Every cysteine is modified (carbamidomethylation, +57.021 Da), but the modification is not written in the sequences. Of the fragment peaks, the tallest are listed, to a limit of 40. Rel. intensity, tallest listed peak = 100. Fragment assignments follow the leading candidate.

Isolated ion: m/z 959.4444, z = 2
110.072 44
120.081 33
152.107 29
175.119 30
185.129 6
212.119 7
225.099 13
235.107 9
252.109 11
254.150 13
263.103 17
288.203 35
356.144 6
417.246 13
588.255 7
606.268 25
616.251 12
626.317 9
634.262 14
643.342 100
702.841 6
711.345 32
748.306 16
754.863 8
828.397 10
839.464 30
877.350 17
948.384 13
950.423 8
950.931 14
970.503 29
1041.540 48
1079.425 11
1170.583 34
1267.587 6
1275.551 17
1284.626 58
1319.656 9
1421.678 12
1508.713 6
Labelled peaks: [(175.12, "y1"), (288.20, "y2"), (417.25, "y3"), (643.34, "y5"), (839.46, "y6"), (970.50, "y7"), (1041.54, "y8"), (1170.58, "y9"), (1284.63, "y10"), (1421.68, "y11"), (711.35, "y11++"), (1508.71, "y12"), (754.86, "y12++"), (828.40, "y13++"), (263.10, "b2"), (634.26, "b5"), (748.31, "b6"), (877.35, "b7"), (948.38, "b8"), (1079.43, "b9"), (1275.55, "b10"), (626.32, "y5-NH3"), (616.25, "b5-H2O"), (235.11, "a2"), (606.27, "a5"), (950.93, "prec-NH3++"), (225.10, "int(SH)"), (252.11, "int(HN)"), (356.14, "int(PEE)"), (110.07, "imm H"), (120.08, "imm F")]
Best hit: FDFSHNEAMK[Crotonyl]PEEIR
Certainty: confident
Alternatives: none found
Calculated monoisotopic mass: 1916.8727 Da | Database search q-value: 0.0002 | From protein: Alanine--tRNA ligase (alaS, Q8X3W8) | Protein positions: 596-610 | Protein's organism: Escherichia coli

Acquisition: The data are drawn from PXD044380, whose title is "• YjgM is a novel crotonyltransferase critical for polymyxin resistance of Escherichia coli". The sample analysed here came from Escherichia coli. Recorded for this sample: material: whole-cell protein; genotype: wild type; extract: crotonyl-lysine peptide enrichment. Proteins were proteolysed with trypsin. For these measurements the instrument was Q Exactive and fragmentation was done by HCD.